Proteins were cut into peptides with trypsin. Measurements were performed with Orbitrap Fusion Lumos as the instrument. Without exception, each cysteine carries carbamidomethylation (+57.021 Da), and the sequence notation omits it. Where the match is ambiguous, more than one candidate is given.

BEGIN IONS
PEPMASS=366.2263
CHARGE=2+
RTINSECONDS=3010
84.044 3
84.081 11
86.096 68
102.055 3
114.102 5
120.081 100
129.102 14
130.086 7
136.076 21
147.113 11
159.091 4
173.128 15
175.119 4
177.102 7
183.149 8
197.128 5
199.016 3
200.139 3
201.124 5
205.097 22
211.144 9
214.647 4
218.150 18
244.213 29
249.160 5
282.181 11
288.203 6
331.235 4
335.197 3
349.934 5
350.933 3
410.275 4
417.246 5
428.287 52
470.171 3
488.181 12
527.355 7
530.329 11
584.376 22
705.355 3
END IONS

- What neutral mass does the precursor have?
  First m/z − 1.00728, then × 2: 730.438 Da.

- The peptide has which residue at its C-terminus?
  Lysine, written K.

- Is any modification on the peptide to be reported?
  Nope.

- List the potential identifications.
  1) FGVPLAK, probability 0.99

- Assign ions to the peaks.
  147.11 y(1)+ | 218.15 y(2)+ | 331.24 y(3)+ | 428.29 y(4)+ | 214.65 y(4)++ | 527.36 y(5)+ | 584.38 y(6)+ | 205.10 b(2)+ | 129.10 y(1)-H2O+ | 130.09 y(1)-NH3+ | 200.14 y(2)-H2O+ | 201.12 y(2)-NH3+ | 410.28 y(4)-H2O+ | 177.10 a(2)+ | 183.15 int(PL-CO) | 197.13 int(VP) | 211.14 int(PL) | 282.18 int(PLA) | 84.08 imm. K-NH3 | 86.10 imm. L/I | 120.08 imm. F